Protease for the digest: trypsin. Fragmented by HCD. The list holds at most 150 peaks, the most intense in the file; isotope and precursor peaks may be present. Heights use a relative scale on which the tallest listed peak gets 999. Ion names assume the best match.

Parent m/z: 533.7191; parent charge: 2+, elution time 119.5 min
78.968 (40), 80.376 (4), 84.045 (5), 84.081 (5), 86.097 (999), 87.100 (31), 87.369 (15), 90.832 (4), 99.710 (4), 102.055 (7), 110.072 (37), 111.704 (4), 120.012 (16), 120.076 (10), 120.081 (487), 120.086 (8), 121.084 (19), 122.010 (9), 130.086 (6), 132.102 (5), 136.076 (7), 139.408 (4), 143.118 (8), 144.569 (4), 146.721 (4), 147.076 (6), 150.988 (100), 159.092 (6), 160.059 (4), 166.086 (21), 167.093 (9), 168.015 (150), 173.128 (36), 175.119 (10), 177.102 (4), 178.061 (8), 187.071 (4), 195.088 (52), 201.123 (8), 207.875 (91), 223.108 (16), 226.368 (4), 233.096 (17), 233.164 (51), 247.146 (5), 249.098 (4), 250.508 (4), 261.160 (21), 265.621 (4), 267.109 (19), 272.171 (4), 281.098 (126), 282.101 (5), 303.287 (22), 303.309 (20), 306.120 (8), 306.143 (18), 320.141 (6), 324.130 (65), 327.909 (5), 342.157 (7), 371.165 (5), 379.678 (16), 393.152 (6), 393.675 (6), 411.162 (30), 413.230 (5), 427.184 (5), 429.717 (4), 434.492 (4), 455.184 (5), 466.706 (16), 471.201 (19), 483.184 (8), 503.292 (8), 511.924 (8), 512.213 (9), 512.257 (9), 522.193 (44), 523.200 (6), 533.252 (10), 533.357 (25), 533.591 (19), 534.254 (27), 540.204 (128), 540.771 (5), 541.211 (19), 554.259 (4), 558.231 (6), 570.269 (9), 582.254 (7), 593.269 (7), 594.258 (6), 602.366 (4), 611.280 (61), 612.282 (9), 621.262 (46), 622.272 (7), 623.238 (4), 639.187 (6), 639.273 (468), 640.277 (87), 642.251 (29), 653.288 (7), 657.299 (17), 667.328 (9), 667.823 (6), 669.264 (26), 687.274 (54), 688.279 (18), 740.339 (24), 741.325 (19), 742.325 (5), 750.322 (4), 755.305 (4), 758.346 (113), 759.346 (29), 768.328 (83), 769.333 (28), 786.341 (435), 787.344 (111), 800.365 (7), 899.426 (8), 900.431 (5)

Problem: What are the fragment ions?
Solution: y1 +C[Methylthio] at 168.015, y2 +I at 281.098, b2 +GH at 195.088, b3 +E at 324.130, b4 +S at 411.162, b5 +E at 540.204, b6 +V at 639.273, b6++ at 320.141, b7 +F at 786.341, b7++ at 393.675, b8 +I at 899.426, b3-H2O at 306.120, b4-H2O at 393.152, b5-H2O at 522.193, b6-H2O at 621.262, b7-H2O at 768.328, a2 at 167.093, a5 at 512.213, a6 at 611.280, a7 at 758.346, int FI-CO at 233.164, int VF at 247.146, int HE-H2O at 249.098, int FI at 261.160, int HE at 267.109, int HESE at 483.184, imm(E-H2O) at 84.045, imm(L/I) at 86.097, imm(E) at 102.055, imm(H) at 110.072, imm(F) at 120.081, imm(L/I) iso1 at 87.100, imm(F) iso1 at 121.084, y2 iso1 at 282.101, b5-H2O iso1 at 523.200, b5 iso1 at 541.211, a6 iso1 at 612.282, b6 iso1 at 640.277, a7 iso1 at 759.346, b7-H2O iso1 at 769.333, b7 iso1 at 787.344, b8 iso1 at 900.431

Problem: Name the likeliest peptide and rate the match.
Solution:
1. GHESEVFIC[Methylthio] [99%]